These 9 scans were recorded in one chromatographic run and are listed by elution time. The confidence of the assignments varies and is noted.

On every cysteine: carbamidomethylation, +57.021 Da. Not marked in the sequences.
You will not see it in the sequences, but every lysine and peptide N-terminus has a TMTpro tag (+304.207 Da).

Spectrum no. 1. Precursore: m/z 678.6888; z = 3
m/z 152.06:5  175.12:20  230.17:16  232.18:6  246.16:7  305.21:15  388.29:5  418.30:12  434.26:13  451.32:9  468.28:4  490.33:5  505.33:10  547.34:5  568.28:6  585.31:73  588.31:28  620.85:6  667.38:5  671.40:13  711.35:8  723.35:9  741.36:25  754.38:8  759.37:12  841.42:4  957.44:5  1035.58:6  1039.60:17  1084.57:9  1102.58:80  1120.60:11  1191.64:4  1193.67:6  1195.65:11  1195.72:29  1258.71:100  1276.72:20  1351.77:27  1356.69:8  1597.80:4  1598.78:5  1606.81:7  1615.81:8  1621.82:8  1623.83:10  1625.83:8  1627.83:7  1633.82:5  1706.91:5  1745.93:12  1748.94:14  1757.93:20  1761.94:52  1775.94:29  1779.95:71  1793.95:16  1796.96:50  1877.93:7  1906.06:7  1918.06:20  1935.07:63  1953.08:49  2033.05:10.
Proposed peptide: ELKTDSS[+79.9663]PNQAR
Estimated confidence: 80%
Close rivals: ELKTDS[+79.9663]SPNQAR (20%)
Interpreted peaks for the leading candidate: y1 at 175.12; y2 at 246.16; intact tag at 305.21; b1 at 434.26; b3++ at 490.33; b2 at 547.34; y5-NH3 at 568.28; y5 at 585.31; y7-H3PO4 at 741.36; y9-H3PO4 at 957.44; b5 at 1195.72; b7-H3PO4 at 1351.77

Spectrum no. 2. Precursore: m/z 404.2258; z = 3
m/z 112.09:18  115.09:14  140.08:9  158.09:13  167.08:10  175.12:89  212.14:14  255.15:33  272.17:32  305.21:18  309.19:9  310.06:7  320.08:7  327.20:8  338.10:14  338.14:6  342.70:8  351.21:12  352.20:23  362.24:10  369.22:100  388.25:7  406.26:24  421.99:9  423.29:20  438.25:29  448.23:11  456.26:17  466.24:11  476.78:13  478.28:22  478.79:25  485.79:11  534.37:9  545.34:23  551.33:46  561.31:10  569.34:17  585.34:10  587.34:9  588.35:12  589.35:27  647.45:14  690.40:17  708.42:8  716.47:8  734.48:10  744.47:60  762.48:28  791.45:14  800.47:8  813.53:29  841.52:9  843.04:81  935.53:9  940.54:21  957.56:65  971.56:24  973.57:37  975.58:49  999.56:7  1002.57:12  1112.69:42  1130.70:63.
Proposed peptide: TRLS[+79.9663]PPR
Estimated confidence: 95%
Bond coverage: 4 of 6
Order not fixed by the main ion series: R2-S4
Interpreted peaks: imm. R-NH3 at 112.09; y1-NH3 at 158.09; y1 at 175.12; y2-NH3 at 255.15; y2 at 272.17; intact tag at 305.21; y3-H2O at 351.21; y3-NH3 at 352.20; y3 at 369.22; b1 at 406.26; y4-H3PO4 at 438.25; a2 at 534.37; b2-NH3 at 545.34; y5-H3PO4 at 551.33; a3 at 647.45; b4-H3PO4 at 744.47; b5-H3PO4 at 841.52

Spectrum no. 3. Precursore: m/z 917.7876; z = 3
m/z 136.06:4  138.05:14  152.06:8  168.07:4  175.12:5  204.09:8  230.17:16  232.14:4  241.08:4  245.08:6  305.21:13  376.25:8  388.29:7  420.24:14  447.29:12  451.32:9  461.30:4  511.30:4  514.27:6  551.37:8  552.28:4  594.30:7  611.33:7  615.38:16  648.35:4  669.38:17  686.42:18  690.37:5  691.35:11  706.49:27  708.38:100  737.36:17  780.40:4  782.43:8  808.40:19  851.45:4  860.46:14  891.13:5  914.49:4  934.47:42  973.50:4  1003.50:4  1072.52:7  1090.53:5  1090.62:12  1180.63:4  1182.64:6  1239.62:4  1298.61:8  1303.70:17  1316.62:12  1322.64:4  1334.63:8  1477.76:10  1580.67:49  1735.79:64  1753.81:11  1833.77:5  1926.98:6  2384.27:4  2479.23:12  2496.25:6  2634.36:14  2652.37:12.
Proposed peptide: DSTEAPKPESS[+79.9663]PEPPPGQGR
Estimated confidence: 95%
Bond coverage: 12 of 19
Order not fixed by the main ion series: S2-T3, P6-K7, P8-E9, S10-S11, P12-E13, P16-Q18
Interpreted peaks: y1 at 175.12; y2 at 232.14; intact tag at 305.21; b1 at 420.24; y5 at 514.27; y6-NH3 at 594.30; y6 at 611.33; b7++ at 669.38; y7-NH3 at 691.35; y7 at 708.38; b4 at 737.36; a5 at 780.40; b9++ at 782.43; b5 at 808.40; b11-H3PO4++ at 860.46; y9 at 934.47; b13-H3PO4++ at 973.50; y10-H3PO4 at 1003.50; y17++ at 1072.52; y11-H3PO4 at 1090.53; y13-H3PO4 at 1316.62

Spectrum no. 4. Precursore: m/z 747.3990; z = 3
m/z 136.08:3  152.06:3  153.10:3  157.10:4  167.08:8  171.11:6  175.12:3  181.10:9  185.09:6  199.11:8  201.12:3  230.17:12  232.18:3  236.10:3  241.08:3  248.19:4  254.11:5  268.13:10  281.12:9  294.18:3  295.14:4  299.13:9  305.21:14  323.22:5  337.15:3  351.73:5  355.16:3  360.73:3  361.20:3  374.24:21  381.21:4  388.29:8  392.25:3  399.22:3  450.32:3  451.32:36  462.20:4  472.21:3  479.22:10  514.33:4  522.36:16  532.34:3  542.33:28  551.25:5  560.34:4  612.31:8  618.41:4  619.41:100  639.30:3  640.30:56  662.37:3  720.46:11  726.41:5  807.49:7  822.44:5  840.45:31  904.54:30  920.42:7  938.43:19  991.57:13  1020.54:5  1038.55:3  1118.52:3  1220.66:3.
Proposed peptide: S[+79.9663]PAPSNPTLSPSTPAK
Estimated confidence: 98%
Bond coverage: 10 of 15
Order not fixed by the main ion series: P2-A3, P4-N6, P7-L9
Interpreted peaks: int PS-CO at 157.10; int PS-H2O at 167.08; int PT-CO at 171.11; int PT-H2O at 181.10; int PS at 185.09; int PT at 199.11; int LS at 201.12; int PSN-H2O at 281.12; int PSN at 299.13; intact tag at 305.21; y4-H2O++ at 351.73; y4++ at 360.73; int PTLS at 399.22; y1 at 451.32; b1 at 472.21; y2 at 522.36; b3-H3PO4 at 542.33; b2-H2O at 551.25; a3 at 612.31; y3 at 619.41; b3 at 640.30; y4 at 720.46; b5-H3PO4 at 726.41; y5 at 807.49; b6-H3PO4 at 840.45; y6 at 904.54; b6-H2O at 920.42; b6 at 938.43; y7 at 991.57; b8-H3PO4 at 1038.55; b8-H2O at 1118.52

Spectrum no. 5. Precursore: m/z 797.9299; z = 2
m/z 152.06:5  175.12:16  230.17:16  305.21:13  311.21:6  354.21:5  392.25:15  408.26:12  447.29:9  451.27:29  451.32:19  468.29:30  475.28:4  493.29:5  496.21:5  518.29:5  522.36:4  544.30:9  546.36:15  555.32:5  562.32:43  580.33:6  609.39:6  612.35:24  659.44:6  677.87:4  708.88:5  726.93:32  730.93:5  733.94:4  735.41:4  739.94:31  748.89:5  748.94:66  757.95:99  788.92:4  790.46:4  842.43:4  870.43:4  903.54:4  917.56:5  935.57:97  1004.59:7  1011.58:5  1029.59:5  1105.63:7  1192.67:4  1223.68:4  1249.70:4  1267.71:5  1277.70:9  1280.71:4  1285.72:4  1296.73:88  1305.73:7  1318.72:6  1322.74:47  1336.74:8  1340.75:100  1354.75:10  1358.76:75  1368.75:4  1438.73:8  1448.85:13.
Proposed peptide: STS[+79.9663]PIIGSPPVR
Estimated confidence: 99%
Bond coverage: 8 of 11
Order not fixed by the main ion series: P4-I5, P9-V11
Interpreted peaks: y1 at 175.12; intact tag at 305.21; y3-NH3 at 354.21; b1 at 392.25; y4-NH3 at 451.27; y4 at 468.29; b2-H2O at 475.28; b2 at 493.29; y5 at 555.32; b3-H3PO4 at 562.32; y6 at 612.35; precursor-H3PO4++ at 748.94; precursor-H2O++ at 788.92; a5 at 842.43; b5 at 870.43; y9-H2O at 917.56; y9 at 935.57; y10-H3PO4 at 1004.59; b8-H3PO4 at 1029.59; y11-H3PO4 at 1105.63; b10-H3PO4 at 1223.68

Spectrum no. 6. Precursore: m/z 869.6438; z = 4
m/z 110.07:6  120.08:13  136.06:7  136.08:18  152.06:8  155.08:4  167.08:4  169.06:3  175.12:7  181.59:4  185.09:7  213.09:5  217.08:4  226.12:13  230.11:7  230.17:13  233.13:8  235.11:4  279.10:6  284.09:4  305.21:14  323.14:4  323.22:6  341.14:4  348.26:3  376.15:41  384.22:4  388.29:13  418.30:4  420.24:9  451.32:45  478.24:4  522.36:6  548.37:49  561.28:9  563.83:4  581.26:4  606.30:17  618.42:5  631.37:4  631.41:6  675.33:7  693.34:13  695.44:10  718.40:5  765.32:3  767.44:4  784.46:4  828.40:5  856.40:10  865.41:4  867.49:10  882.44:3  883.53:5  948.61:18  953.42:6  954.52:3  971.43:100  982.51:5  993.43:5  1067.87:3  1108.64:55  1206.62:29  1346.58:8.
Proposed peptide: DGESYDPYDFSEAETQM[+15.9949]PQVHT[+79.9663]PK
Estimated confidence: 75%
Close rivals: DGESYDPYDFS[+79.9663]EAETQM[+15.9949]PQVHTPK (10%); something unlisted (15%)
Interpreted peaks for the leading candidate: imm. H at 110.07; imm. F at 120.08; imm. Y at 136.08; int DP-CO at 185.09; int DP at 213.09; int ES at 217.08; int PQ at 226.12; int TQ at 230.11; int FS at 235.11; int YD at 279.10; intact tag at 305.21; int YDP at 376.15; b1 at 420.24; y1 at 451.32; y2 at 548.37; b3 at 606.30; y3-H3PO4 at 631.41; b4-H2O at 675.33; b4 at 693.34; a5 at 828.40; b5 at 856.40; b6-H2O at 953.42; b6 at 971.43; b9 at 1346.58

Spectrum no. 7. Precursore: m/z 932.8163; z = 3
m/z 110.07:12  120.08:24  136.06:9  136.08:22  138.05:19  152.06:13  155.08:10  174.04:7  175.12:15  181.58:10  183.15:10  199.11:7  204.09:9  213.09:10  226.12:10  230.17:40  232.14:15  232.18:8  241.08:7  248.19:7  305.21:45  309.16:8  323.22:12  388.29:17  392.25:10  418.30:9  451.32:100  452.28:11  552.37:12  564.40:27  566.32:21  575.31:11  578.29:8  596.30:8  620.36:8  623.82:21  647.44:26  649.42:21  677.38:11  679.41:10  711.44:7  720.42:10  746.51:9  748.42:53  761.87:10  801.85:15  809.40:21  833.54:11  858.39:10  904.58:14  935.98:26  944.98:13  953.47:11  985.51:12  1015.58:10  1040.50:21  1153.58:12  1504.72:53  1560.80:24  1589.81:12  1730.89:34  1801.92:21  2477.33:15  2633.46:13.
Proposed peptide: SNS[+79.9663]GRELTDEEILASVM[+15.9949]IK
Estimated confidence: 60%
Close rivals: SNSGRELT[+79.9663]DEEILASVM[+15.9949]IK (35%)
Interpreted peaks for the leading candidate: intact tag at 305.21; b1 at 392.25; y1 at 451.32; y2 at 564.40; b3-H3PO4 at 575.31; b9-H3PO4++ at 623.82; y3-CH4SO at 647.44; y3 at 711.44; y4-CH4SO at 746.51; b11++ at 801.85; b12-H3PO4++ at 809.40; y5-CH4SO at 833.54; b12++ at 858.39; y6-CH4SO at 904.58; b15-H3PO4++ at 944.98; b11-H3PO4 at 1504.72; b13-H3PO4 at 1730.89; b14-H3PO4 at 1801.92

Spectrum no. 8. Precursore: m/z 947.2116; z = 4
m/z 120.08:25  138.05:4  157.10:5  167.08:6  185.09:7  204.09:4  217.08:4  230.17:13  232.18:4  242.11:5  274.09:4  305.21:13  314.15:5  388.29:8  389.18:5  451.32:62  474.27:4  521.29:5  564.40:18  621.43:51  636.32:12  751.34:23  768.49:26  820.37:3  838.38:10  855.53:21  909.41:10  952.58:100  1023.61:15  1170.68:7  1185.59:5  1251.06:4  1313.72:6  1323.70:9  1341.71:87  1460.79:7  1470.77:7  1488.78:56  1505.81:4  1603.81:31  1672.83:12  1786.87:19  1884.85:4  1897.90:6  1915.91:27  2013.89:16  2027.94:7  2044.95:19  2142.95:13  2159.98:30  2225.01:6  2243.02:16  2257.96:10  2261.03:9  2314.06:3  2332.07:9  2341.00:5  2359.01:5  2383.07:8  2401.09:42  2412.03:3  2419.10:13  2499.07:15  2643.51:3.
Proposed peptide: SEDDSAKFDS[+79.9663]NEEDTASVFAPSFGLK
Estimated confidence: 99%
Bond coverage: 21 of 25
Order not fixed by the main ion series: S1-E2, S10-N11, A16-V18
Interpreted peaks: imm. F at 120.08; int PS-CO at 157.10; int PS-H2O at 167.08; int PS at 185.09; int DT at 217.08; intact tag at 305.21; int PSFG at 389.18; y1 at 451.32; b2 at 521.29; y2 at 564.40; y3 at 621.43; b3 at 636.32; b4 at 751.34; y4 at 768.49; b5-H2O at 820.37; b5 at 838.38; y5 at 855.53; b6 at 909.41; y6 at 952.58; y7 at 1023.61; y8 at 1170.68; a7 at 1313.72; b7-H2O at 1323.70; b7 at 1341.71; a8 at 1460.79; b8-H2O at 1470.77; b8 at 1488.78; b9 at 1603.81; b10-H3PO4 at 1672.83; b11-H3PO4 at 1786.87; b11 at 1884.85; b12-H3PO4 at 1915.91; b12 at 2013.89; b13-H3PO4 at 2044.95; b13 at 2142.95; b14-H3PO4 at 2159.98; b14 at 2257.96; b15-H3PO4 at 2261.03; b16-H3PO4 at 2332.07; b15-H2O at 2341.00; b15 at 2359.01; b16-H2O at 2412.03; b17-H3PO4 at 2419.10; b17-H2O at 2499.07

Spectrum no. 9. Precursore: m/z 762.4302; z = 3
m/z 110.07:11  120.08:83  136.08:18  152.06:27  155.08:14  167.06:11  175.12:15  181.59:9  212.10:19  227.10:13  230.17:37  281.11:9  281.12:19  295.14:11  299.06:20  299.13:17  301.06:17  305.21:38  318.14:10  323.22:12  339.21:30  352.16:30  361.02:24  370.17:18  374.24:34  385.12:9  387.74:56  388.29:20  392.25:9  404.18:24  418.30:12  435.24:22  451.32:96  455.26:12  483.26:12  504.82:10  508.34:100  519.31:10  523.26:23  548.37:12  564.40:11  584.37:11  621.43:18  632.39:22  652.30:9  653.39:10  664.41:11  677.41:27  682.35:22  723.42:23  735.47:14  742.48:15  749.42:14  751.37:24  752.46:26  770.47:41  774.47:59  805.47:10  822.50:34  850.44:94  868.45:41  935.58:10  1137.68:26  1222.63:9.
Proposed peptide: S[+79.9663]PISVPGGSALISNLGK
Estimated confidence: 99%
Bond coverage: 8 of 16
Order not fixed by the main ion series: S1-I3, S4-V5, P6-L11
Interpreted peaks: int PGG at 212.10; int PGGS at 299.13; intact tag at 305.21; int PGGSA at 370.17; y1 at 451.32; int PGGSAL at 483.26; y2 at 508.34; b3-H3PO4 at 584.37; y3 at 621.43; b3 at 682.35; y4 at 735.47; b4-H2O at 751.37; b5-H3PO4 at 770.47; y5-NH3 at 805.47; y5 at 822.50; b5-H2O at 850.44; b5 at 868.45; y6 at 935.58

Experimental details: Organism: Mus musculus. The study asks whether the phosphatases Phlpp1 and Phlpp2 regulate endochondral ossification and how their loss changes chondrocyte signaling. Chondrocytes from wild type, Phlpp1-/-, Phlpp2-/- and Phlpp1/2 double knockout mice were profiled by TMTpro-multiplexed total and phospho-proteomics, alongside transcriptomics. Conditions of this sample: material: chondrocytes; extract: phosphopeptide enriched (Fe-NTA); fraction: 09. The protease here was trypsin. The instrument was Orbitrap Fusion Lumos.